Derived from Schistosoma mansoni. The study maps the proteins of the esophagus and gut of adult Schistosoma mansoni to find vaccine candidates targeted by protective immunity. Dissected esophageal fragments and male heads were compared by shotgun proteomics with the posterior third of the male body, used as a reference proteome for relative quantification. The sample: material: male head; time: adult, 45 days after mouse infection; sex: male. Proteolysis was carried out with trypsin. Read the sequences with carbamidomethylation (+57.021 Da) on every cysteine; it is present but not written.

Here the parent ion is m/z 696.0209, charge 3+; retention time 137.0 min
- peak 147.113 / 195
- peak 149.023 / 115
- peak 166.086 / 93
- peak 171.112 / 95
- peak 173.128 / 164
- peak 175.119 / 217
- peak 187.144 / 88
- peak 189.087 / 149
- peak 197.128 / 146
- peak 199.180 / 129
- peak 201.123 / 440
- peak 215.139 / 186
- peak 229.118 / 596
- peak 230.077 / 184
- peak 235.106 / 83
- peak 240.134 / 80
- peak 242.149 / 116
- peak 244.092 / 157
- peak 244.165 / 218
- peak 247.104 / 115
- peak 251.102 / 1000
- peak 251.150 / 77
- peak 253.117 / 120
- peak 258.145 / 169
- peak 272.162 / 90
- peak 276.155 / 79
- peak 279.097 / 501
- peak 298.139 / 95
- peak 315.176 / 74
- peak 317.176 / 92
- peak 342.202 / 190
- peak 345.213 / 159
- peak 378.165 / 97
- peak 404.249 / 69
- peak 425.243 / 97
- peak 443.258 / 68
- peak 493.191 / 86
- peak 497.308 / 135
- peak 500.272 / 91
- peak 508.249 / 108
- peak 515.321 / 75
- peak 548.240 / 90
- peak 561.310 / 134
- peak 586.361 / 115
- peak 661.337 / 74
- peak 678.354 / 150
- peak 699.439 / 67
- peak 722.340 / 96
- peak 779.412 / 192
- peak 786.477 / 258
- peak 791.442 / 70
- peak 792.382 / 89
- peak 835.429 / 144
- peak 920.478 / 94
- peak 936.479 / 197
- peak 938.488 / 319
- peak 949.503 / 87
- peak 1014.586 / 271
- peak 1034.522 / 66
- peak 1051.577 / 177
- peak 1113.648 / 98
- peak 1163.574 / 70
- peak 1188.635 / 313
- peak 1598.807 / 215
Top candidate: GGDQLQEAVHIYEELKEK
Chance of being right: 0.90
Alternative assignments: none
Calculated mass: 2085.0378 Da | Intensity explained: 19% | Protein: Coatomer subunit epsilon (G4VG55) | Location: 182-199 | Protein's organism: Schistosoma mansoni | Measured neutral mass: 2085.041 Da | Residues whose order the peaks leave open: G1-D3, Q4-V9, Y12-L15
Annotation:
- y1, 147.113
- y2, 276.155
- y3, 404.249
- y7, 938.488
- y8, 1051.577
- y9, 1188.635
- b3, 230.077
- y2-H2O, 258.145
- y5-NH3++, 315.176
- y7-H2O, 920.478
- y8-NH3, 1034.522
- y13-NH3, 1598.807